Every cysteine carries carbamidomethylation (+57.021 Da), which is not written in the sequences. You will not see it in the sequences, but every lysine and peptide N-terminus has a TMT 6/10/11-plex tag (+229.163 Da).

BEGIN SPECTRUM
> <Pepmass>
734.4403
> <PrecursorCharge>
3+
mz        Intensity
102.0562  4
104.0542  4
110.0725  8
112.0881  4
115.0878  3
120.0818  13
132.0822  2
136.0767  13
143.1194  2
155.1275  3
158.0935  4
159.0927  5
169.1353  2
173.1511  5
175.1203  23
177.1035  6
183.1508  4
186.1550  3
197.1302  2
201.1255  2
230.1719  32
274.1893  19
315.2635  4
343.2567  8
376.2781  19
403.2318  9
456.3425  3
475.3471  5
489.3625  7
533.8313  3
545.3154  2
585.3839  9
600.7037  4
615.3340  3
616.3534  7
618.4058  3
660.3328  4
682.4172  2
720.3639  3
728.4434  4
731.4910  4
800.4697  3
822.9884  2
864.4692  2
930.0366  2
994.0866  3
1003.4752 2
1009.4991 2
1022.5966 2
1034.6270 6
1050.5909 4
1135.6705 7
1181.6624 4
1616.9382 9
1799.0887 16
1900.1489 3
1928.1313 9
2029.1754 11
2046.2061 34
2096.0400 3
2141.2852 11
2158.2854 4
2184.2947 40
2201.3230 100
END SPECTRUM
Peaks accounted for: immonium E 102.0562; immonium R-NH3 112.0881; immonium F 120.0818; y(1)-NH3 158.0935; y(1) 175.1203; cleaved tag 230.1719; y(2) 274.1893; a(1) 315.2635; b(1) 343.2567; y(3) 403.2318; b(2) 456.3425; b(7)²⁺ 533.8313; b(3) 585.3839; prec-H2O³⁺ 728.4434; y(11)-NH3²⁺ 800.4697; y(13)²⁺ 930.0366; y(6) 1022.5966; y(7) 1135.6705; y(11) 1616.9382; b(11) 1799.0887; a(12) 1900.1489; b(12) 1928.1313; prec 2201.3230
Candidate sequences:
  LLEPLRDLFKDEVR | very high
Modifications: only the fixed ones | Precursor mass error: +0.2 ppm | Share of listed intensity explained: 53% | Precursor neutral mass: 2200.299 Da | Order not shown by the fragments: P4-D7, F9-D11

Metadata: organism=Cupriavidus necator H16. Proteolysis: trypsin. These spectra were measured on Q Exactive. Where isotope peaks gave a fragment's charge, it was converted to its singly charged m/z.